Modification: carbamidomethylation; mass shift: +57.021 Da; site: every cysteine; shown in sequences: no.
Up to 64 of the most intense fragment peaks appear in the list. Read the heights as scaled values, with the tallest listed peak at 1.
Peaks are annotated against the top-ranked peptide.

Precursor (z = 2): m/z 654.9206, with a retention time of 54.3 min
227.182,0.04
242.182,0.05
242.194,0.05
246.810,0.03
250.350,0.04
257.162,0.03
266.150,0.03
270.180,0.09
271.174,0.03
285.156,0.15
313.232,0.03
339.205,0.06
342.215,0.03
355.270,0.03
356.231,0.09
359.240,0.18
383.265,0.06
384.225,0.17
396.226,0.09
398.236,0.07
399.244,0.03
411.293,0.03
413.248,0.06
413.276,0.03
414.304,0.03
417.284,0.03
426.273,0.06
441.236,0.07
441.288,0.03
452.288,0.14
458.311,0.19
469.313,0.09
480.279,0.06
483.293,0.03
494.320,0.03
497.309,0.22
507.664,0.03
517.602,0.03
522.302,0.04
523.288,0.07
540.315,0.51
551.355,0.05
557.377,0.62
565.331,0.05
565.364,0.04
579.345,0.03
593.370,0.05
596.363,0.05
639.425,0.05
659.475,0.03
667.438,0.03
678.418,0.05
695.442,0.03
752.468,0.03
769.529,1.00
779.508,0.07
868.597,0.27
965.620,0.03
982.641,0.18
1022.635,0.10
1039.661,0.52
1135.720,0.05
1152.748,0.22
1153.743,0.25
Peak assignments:
* 270.18 = b2
* 285.16 = internal-LGN
* 342.22 = y3-NH3
* 359.24 = y3
* 383.27 = internal-VVLA
* 384.23 = internal-LGNV
* 411.29 = internal-VLVV
* 426.27 = internal-NVLV
* 458.31 = y4
* 522.30 = b5-H2O
* 523.29 = b5-NH3
* 540.32 = b5
* 557.38 = y5
* 639.43 = y6-NH3
* 752.47 = b7
* 769.53 = y7
* 868.60 = y8
* 965.62 = y9-NH3
* 982.64 = y9
* 1022.64 = y10-NH3
* 1039.66 = y10
* 1135.72 = y11-NH3
* 1152.75 = y11
* 1153.74 = y11+i
Sequence: [Carbamyl]-LLGNVLVVVLAR
Reliability: fairly confident, 85%
Alternatives: none of these (doubtful, 15%)
Mods: carbamylation on the N-terminus
Molecular formula: C60H109N17O15
Theoretical neutral mass: 1307.8289 Da
Mass error: -1.7 ppm
Bond coverage: 8 of 11
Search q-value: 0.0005
Neutral mass: 1307.827 Da

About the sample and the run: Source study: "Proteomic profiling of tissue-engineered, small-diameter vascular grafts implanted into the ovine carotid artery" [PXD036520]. Species: Ovis aries. Enzyme: trypsin. Acquisition was done on timsTOF Pro.